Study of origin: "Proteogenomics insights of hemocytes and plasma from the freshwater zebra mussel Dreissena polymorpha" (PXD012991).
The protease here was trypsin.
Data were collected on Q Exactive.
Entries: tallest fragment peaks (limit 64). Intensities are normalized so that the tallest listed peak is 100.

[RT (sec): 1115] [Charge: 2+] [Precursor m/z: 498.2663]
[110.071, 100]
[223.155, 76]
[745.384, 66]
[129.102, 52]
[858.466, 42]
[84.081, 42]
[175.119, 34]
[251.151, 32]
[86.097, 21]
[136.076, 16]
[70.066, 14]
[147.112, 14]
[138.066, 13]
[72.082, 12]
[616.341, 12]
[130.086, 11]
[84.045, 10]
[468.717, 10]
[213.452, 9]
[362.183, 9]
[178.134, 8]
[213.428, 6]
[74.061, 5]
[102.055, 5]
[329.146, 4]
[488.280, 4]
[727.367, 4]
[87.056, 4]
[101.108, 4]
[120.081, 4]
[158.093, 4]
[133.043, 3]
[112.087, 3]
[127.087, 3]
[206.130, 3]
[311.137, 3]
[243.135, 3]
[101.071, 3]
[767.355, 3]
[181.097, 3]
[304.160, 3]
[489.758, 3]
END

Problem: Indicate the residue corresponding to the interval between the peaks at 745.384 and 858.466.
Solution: Observed difference: 113.082. Matching residue: leucine or isoleucine (L/I). Residue mass: 113.084.

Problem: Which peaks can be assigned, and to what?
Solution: 175.119 -> y1, 304.160 -> y2, 488.280 -> y4, 616.341 -> y5, 745.384 -> y6, 858.466 -> y7, 251.151 -> b2, 158.093 -> y1-NH3, 727.367 -> y6-H2O, 362.183 -> b3-H2O, 223.155 -> a2, 489.758 -> precursor-NH3 2+, 243.135 -> int(IE), 311.137 -> int(EQA-H2O), 329.146 -> int(EQA), 84.045 -> Imm-E-H2O, 86.097 -> Imm-L/I, 101.071 -> Imm-Q, 102.055 -> Imm-E, 110.071 -> Imm-H, 112.087 -> Imm-R-NH3

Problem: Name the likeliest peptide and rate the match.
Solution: HIEQAIER
Estimated confidence: firm

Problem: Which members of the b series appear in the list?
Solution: b2.

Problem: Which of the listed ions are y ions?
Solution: y1, y2, y4, y5, y6 and y7.